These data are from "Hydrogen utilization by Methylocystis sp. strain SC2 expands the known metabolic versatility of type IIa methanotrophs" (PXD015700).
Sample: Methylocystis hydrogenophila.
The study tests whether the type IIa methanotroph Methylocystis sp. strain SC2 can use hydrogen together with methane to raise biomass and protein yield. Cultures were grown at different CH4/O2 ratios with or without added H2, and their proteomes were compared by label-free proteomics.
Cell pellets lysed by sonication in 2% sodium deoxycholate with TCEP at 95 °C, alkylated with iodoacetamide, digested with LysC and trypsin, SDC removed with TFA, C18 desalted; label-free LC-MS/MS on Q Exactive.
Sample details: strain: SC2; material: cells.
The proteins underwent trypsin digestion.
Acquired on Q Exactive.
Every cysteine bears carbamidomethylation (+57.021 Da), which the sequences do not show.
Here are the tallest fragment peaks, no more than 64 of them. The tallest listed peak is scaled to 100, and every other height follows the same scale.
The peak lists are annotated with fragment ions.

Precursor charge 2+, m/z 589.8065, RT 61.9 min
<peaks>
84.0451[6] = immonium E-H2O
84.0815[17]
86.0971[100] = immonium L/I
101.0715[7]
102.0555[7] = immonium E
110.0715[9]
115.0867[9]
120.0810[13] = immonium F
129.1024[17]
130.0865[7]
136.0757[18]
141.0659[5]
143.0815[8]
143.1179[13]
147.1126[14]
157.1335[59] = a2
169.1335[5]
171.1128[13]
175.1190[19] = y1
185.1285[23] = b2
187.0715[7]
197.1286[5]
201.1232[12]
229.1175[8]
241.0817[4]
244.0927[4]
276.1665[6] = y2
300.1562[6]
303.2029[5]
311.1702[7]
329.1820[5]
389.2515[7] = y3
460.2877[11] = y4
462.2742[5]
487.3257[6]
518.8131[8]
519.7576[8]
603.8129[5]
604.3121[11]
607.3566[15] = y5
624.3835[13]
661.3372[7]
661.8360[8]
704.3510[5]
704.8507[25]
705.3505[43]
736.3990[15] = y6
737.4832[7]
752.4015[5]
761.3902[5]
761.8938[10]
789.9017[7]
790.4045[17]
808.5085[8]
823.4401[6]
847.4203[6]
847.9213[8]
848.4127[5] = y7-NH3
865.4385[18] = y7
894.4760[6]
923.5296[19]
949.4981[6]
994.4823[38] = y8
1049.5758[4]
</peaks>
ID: AIEEEFALTR (99%)
Formula: C52H83N13O18; Error: +0.5 ppm; Explained intensity: 42%; Bonds covered: 8 of 9